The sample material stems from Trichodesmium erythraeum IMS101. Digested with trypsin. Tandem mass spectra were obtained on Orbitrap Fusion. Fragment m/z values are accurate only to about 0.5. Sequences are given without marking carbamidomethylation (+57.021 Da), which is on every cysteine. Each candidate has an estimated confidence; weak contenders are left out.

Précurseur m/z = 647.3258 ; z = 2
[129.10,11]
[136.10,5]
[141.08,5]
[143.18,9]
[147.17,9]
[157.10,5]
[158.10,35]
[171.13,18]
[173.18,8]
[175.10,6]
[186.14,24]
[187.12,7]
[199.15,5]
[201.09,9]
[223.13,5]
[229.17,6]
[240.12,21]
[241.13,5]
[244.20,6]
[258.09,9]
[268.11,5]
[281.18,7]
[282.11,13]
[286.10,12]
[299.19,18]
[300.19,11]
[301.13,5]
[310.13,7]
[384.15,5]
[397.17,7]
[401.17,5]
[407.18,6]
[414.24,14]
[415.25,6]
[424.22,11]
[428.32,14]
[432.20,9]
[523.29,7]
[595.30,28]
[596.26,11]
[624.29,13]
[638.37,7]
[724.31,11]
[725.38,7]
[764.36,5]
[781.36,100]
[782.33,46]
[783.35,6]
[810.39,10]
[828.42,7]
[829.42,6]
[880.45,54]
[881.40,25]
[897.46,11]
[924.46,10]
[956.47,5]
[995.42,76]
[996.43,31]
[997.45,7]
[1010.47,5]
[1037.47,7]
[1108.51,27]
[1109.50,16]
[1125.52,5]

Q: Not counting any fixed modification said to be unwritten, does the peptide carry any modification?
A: No, there is none to report.

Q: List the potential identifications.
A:
1. NALDVGEYSIGR	almost certain, 99%

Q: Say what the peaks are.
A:
136.10 imm Y
157.10 y1-H2O
158.10 a2
175.10 y1
186.14 b2
281.18 b3-H2O
282.11 b3-NH3
299.19 b3
397.17 b4-NH3
414.24 b4 or y4-H2O
432.20 y4
595.30 y5
596.26 y5 isotope
638.37 parent-H2O 2+
724.31 y6
725.38 y6 isotope
764.36 y7-NH3
781.36 y7
782.33 y7 isotope
880.45 y8
881.40 y8 isotope
995.42 y9
996.43 y9 isotope
1108.51 y10
1109.50 y10 isotope

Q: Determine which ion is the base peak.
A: That's y7 at m/z 781.36, in other words the last 7 residues (GEYSIGR), charge 1+.